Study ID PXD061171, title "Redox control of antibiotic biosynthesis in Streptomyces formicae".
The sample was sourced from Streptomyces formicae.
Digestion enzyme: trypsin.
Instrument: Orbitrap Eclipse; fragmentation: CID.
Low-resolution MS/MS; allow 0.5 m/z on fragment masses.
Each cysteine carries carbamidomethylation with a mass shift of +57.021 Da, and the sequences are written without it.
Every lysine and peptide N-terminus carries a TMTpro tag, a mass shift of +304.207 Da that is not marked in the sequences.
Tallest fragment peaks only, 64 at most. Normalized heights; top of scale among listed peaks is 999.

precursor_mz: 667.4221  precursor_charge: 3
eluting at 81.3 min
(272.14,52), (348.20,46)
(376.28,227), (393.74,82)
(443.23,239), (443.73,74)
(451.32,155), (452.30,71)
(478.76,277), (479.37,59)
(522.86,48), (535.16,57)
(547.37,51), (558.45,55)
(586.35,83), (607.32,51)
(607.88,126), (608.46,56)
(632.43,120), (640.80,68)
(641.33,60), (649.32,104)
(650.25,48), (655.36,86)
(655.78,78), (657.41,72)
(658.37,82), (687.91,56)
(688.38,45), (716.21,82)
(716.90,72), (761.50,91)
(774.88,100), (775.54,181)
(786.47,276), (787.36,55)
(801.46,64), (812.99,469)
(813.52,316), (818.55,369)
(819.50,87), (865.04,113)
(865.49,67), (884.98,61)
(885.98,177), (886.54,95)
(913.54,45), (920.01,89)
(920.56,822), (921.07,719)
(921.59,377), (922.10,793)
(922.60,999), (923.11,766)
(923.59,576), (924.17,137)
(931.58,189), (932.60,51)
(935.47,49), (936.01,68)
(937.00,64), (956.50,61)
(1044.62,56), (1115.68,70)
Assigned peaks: 812.99 y13++; 818.55 y5+; 478.76 b7++; 786.47 b5+; 376.28 b1+; 931.58 y6+; 607.88 y9++; 865.04 b12++; 649.32 b11++; 761.50 y4+; 819.50 y5+ isotope; 586.35 b3+; 393.74 b5++; 657.41 b4+; 1115.68 y8+; 801.46 y5-NH3+; 956.50 b7+; 1044.62 y7+; 787.36 b5+ isotope; 272.14 y2+; 932.60 y6+ isotope; 522.86 y7++; 348.20 a1+
Best hit: APLAEVALLGGKPR
ID confidence: very strong, 99%
Competing matches: -
PTMs: only the fixed ones; Molecular formula: C79[13C]14H160N20[15N]4O23; Theoretical neutral mass: 1999.2439 Da; Mass error: +0.3 ppm; Cleavages seen: 11 of 13; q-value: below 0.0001; Order taken from the database: P2-L3, P13-R14